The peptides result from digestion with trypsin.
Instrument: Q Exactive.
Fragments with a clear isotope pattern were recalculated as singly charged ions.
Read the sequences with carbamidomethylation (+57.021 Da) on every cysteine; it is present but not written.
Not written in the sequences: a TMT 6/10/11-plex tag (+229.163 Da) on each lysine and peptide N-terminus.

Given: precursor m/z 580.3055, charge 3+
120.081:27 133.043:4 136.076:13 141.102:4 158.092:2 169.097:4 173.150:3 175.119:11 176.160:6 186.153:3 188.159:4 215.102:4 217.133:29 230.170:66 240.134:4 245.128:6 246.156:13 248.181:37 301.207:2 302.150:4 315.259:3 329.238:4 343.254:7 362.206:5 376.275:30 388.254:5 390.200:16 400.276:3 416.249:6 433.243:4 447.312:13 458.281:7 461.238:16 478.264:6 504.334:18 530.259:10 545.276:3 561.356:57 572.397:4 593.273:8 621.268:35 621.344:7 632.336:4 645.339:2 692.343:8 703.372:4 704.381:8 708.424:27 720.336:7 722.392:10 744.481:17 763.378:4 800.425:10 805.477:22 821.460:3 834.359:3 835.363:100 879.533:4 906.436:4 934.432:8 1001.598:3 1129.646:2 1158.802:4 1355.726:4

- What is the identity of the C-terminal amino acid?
  K, that is, lysine.

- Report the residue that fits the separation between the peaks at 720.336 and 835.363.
  Between the peaks lies a gap of 115.027, matching aspartate (D), for which the residue mass is 115.027.

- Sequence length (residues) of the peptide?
  It contains 12 residues.

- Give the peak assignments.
  376.28 (y1), 447.31 (y2), 504.33 (y3), 561.36 (y4), 708.42 (y5), 805.48 (y6), 390.20 (b1), 461.24 (b2), 621.27 (b3), 720.34 (b4), 835.36 (b5), 934.43 (b6), 362.21 (a1), 433.24 (a2), 593.27 (a3), 692.34 (a4), 906.44 (a6), 215.10 (int. VD), 217.13 (int. PF-28), 245.13 (int. PF), 302.15 (int. PFG), 120.08 (Imm-F), 133.04 (Imm-C(cam)), 230.17 (tag ion)

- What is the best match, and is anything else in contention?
  CACVDVPFGGAK (confidence 99%)

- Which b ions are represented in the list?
  b1, b2, b3, b4, b5 and b6.

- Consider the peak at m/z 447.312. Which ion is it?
  What appears at m/z 447.312 is y2, namely the last 2 residues (AK), charge 1+.

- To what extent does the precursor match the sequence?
  Error in ppm: -0.1 (calculated m/z 580.3055).

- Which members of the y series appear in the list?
  y1, y2, y3, y4, y5 and y6.